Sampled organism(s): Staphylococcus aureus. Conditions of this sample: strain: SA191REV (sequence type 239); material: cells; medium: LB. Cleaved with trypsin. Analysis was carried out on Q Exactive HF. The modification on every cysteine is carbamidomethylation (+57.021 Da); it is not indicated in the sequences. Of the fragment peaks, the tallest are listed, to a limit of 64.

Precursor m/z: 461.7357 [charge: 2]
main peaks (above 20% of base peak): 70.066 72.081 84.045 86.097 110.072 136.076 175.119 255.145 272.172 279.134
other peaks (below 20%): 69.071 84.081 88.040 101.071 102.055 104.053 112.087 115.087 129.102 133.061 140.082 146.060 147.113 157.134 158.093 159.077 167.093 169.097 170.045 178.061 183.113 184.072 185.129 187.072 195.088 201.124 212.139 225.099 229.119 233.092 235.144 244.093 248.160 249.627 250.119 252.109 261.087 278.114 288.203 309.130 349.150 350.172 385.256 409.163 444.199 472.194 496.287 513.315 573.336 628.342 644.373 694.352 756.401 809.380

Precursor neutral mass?
In daltons, 921.457, from (m/z − 1.00728) × 2.

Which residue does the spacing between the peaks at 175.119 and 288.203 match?
Difference 113.084, in line with leucine or isoleucine (L/I) (residue mass 113.084).

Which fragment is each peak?
- y1, 175.12
- y2, 288.20
- y5, 694.35
- y6, 809.38
- b2, 229.12
- y1-NH3, 158.09
- a2, 201.12
- imm E-H2O, 84.05
- imm L/I, 86.10
- imm D, 88.04
- imm E, 102.06
- imm R-NH3, 112.09
- imm Y, 136.08

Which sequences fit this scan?
IDNYEIR [good, 95%]
Likely co-fragmented peptide: GHGGYVGEDQIPR, charge 3, m/z 462.22; its peaks: b2 195.09, b3 252.11, y2 272.17, b4 309.13, y3 385.26, b5 472.19, y4 513.32, y5 628.34